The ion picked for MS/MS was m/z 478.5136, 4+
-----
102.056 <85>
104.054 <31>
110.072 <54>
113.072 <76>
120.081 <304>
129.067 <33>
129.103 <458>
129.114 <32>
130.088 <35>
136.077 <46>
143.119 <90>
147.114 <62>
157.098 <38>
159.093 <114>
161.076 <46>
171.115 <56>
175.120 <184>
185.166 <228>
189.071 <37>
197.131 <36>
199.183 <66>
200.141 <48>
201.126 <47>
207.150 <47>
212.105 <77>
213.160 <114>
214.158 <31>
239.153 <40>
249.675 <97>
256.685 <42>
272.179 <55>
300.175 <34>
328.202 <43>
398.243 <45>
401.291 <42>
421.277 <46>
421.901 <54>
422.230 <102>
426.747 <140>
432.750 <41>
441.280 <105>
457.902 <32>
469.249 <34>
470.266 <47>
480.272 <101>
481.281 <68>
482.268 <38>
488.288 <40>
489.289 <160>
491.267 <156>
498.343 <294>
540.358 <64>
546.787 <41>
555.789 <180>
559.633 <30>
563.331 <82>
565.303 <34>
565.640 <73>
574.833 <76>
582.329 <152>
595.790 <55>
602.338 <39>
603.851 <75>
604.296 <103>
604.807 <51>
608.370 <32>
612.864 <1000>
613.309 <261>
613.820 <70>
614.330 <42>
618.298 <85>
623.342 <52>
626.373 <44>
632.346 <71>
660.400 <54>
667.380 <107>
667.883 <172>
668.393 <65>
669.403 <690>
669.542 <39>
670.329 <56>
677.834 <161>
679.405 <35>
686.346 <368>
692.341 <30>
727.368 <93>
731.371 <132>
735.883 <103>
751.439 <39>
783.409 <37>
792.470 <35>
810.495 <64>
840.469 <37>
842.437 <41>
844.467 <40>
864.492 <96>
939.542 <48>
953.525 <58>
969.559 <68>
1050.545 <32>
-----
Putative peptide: AKQIVFNEEARHALER [very high, 99%]
Modifications: none; Elemental formula: C83H135N27O25; Theoretical neutral mass: 1910.0122 Da; Precursor mass error: +6.8 ppm; Share of listed intensity explained: 32%; Cleavages seen: 9 of 15; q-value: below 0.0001; Protein match: Chaperonin GroEL (groEL, A0A8S0XW11); Species: Acididesulfobacillus acetoxydans; Measured neutral mass: 1910.025 Da; Residues whose order the peaks leave open: A1-K2, F6-N7, A10-H12, A13-E15
What each peak is:
102.056 Imm-E
110.072 Imm-H
120.081 Imm-F
129.114 Imm-R
175.120 y1
200.141 b2
328.202 b3
426.747 y7²⁺
441.280 b4
457.902 y11³⁺
482.268 y8-H2O²⁺
488.288 y4
491.267 y8²⁺
540.358 b5
546.787 y9-H2O²⁺
555.789 y9²⁺
604.296 y10-NH3²⁺
669.403 b6-H2O
677.834 y11-NH3²⁺
686.346 y11²⁺
727.368 y12-NH3²⁺
735.883 y12²⁺
783.409 y13-H2O²⁺
Another precursor seems to contribute: VGLWINAAKPHAR (3+), giving b2 157.098, y4 480.272, y5 608.370, y6 679.405, y8 864.492

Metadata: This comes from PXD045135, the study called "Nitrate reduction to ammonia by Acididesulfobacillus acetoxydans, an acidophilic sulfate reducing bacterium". Organism of origin: Acididesulfobacillus acetoxydans. Conditions of this sample: strain: DSM 29876; material: cells; medium: anoxic basal medium with glycerol and yeast extract; time: mid-exponential phase; treatment: sulfate as electron acceptor (20 mM sulfate). Cleavage enzyme: trypsin. For these measurements the instrument was Orbitrap Exploris 480 and fragmentation was done by HCD.